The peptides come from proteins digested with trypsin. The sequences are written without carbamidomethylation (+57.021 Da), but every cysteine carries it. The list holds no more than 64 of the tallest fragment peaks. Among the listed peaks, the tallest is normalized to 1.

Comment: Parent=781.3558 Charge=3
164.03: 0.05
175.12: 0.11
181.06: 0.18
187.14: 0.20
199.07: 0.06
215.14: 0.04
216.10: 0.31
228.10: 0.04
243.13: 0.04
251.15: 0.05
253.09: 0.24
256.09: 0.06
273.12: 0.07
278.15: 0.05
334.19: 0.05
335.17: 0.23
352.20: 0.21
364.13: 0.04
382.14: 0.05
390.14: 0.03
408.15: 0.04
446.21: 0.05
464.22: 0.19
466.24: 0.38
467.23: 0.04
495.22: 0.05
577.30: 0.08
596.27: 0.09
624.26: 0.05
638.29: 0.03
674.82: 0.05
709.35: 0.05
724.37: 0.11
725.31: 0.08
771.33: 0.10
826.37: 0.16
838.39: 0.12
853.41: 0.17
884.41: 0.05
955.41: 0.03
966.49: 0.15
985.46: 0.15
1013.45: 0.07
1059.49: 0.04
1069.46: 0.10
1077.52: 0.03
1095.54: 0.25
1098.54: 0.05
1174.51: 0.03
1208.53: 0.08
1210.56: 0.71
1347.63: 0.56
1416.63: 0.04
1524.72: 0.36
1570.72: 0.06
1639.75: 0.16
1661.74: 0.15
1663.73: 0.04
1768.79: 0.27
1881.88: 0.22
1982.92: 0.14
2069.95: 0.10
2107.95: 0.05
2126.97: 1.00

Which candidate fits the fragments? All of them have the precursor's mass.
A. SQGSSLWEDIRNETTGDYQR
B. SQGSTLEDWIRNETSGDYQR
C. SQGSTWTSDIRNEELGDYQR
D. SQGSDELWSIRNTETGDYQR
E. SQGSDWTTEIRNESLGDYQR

B, i.e. SQGSTLEDWIRNETSGDYQR.

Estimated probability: 90%
Peak labels:
2126.97  y18
466.24  y3
1524.72  y12
216.10  b2
1768.79  y14
1881.88  y15
1639.75  y13
826.37  y7
1982.92  y16
175.12  y1
2069.95  y17
1069.46  y9
1208.53  y10-NH3
725.31  y6
273.12  b3
199.07  b2-NH3
256.09  b3-NH3
243.13  internal LE
955.41  y8
638.29  y5
Another precursor seems to contribute: TLHDELEFIEGMK [z=2] - b2 215.14, y2 278.15, y3 335.17, b3 352.20, y4 464.22, b4 467.23, y5 577.30, b5 596.27, b6 709.35, y6 724.37, b7 838.39, y7 853.41, y8 966.49, b8 985.46, y9 1095.54, b9 1098.54, y10 1210.56, y11 1347.63